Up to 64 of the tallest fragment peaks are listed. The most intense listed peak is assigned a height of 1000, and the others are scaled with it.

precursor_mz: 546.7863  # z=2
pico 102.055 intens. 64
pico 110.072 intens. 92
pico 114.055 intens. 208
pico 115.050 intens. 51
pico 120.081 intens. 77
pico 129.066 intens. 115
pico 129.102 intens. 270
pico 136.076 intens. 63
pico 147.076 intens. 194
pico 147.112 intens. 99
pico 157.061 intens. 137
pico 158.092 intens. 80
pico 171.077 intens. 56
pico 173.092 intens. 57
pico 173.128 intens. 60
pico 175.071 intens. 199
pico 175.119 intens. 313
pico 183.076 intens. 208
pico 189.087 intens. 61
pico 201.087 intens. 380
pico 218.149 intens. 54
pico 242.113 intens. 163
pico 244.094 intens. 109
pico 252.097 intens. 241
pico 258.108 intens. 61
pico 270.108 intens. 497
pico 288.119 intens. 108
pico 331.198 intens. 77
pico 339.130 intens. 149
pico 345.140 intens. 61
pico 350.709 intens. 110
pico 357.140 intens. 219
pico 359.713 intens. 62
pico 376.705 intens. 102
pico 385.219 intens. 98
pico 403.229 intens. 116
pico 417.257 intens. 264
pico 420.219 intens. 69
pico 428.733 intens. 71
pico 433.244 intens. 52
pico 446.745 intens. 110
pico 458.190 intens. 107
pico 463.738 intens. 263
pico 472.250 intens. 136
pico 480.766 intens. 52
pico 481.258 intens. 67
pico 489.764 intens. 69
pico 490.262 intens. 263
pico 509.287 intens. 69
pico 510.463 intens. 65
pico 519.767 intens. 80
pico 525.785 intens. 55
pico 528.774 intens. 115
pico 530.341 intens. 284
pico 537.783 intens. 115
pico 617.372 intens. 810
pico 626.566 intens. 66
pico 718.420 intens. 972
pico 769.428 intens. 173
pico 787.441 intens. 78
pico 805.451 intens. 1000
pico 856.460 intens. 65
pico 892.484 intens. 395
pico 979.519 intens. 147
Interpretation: [+42.0106]-ASSSTSLK[+114.0429]R [confident]
Modifications: acetylation on the N-terminus and a diglycine remnant of ubiquitin on K8 | Calculated monoisotopic mass: 1091.5571 Da | Error: +0.9 ppm | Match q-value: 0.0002 | Observed mass: 1091.558 Da | Residues the ladder does not order: none
Peak labels: 114.06 (b1); 147.08 (SS-CO internal); 157.06 (SS-H2O internal); 158.09 (y1-NH3); 171.08 (ST-H2O internal); 173.09 (a2); 175.07 (SS internal); 175.12 (y1); 183.08 (b2-H2O); 189.09 (ST internal); 201.09 (b2); 270.11 (b3-H2O); 288.12 (b3); 350.71 (y5-H2O 2+); 357.14 (b4-H2O); 359.71 (y5 2+); 403.23 (y6 2+); 417.26 (y2); 446.75 (y7 2+); 458.19 (b5-H2O); 481.26 (y8-H2O 2+); 490.26 (y8 2+); 530.34 (y3); 537.78 (precursor-H2O 2+); 617.37 (y4); 718.42 (y5); 787.44 (y6-H2O); 805.45 (y6); 892.48 (y7); 979.52 (y8)

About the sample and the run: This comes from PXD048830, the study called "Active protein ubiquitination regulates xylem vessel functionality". Material from Arabidopsis thaliana was analysed. Recorded for this sample: material: seedling; treatment: dexamethasone (DEX); dose: 10 uM; time: 6 h; medium: Murashige and Skoog medium; extract: ubiquitin remnant (K-ε-GG) peptide immunoprecipitation. Protein cleavage by trypsin. The instrument in this experiment was Q Exactive Plus; ions were fragmented by HCD.